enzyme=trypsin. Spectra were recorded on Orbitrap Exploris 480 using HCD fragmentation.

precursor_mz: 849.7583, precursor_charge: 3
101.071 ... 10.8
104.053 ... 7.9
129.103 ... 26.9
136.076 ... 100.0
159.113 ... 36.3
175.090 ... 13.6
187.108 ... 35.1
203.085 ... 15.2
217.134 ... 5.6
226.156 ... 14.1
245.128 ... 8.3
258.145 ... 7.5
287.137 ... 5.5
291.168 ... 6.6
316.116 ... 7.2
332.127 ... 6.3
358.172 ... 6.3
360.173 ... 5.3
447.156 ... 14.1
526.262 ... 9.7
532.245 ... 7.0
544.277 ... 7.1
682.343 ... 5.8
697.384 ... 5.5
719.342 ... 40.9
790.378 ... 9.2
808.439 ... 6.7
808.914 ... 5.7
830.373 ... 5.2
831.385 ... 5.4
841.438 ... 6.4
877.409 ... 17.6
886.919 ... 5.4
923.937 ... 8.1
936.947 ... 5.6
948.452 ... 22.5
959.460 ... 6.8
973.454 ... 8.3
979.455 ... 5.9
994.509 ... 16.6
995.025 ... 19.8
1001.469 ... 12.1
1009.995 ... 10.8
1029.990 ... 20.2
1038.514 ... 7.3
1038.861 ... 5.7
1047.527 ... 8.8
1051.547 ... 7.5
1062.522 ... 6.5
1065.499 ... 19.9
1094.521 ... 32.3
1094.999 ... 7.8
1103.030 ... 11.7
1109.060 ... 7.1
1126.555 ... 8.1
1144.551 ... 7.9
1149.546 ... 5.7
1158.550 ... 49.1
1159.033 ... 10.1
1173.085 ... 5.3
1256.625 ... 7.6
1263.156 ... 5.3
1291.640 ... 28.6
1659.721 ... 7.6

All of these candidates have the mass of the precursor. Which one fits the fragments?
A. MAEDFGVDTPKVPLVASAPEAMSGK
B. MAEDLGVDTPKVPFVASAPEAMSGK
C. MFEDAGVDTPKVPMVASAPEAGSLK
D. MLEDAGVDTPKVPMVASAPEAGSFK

Pick B, MAEDLGVDTPKVPFVASAPEAMSGK. Series b and y, matched ions: 11 for A, 15 for B, 2 for C and 5 for D.

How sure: 99%
Matched peaks:
mz,ion
104.053,imm(M)
129.103,y1-H2O
175.090,a2
187.108,y2-NH3
203.085,b2
258.145,VAS internal
291.168,y3
316.116,AED internal
332.127,b3
360.173,y7++
447.156,b4
719.342,y7
790.378,y8
808.439,y16++
877.409,y9
948.452,y10
994.509,y20++
1047.527,y11
1173.085,y23++
1256.625,b12
1291.640,y13